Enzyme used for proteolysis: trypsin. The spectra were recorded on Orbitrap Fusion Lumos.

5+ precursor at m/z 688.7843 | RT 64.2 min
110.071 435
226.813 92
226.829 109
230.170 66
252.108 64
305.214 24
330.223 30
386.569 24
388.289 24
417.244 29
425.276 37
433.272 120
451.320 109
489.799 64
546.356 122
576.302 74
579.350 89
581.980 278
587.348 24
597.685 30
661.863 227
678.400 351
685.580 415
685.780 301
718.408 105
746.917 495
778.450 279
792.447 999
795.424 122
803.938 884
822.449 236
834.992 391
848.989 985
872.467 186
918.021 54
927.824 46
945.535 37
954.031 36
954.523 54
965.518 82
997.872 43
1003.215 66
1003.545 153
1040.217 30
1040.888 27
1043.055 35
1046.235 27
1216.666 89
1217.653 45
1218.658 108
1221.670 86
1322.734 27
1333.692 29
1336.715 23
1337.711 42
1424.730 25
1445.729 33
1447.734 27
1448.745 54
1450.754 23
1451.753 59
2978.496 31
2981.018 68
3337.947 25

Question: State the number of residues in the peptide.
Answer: Length: 24 residues.

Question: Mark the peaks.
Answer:
y3: 417.244
y4++: 425.276
y5++: 489.799
y7: 1221.670
y8++: 661.863
y9++: 718.408
y10++: 746.917
y11++: 803.938
y12++: 872.467
y12+++: 581.980
y15++: 1043.055
y21+++: 927.824
y22+++: 965.518
y23+++: 1003.215
b1: 433.272
b2: 546.356
b7++: 579.350
b9++: 678.400
b11++: 792.447
b12++: 848.989
y11-NH3++: 795.424
HN internal: 252.108
immonium H: 110.071
whole tag: 305.214
y23+++ isotope: 1003.545

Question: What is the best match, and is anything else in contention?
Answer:
* (tmtpro)-QILENVRPTPMIHNGLTNEEK(tmtpro)IER: 99%

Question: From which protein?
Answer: GTP cyclohydrolase 1 (folE, Q6MK87), residues 36 to 59.

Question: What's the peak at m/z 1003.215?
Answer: m/z 1003.215 is labelled y23+++, which refers to the last 23 residues (ILENVRPTPMIHNGLTNEEKIER), charge 3+.

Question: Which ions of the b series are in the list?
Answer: b1, b2, b7, b9, b11 and b12.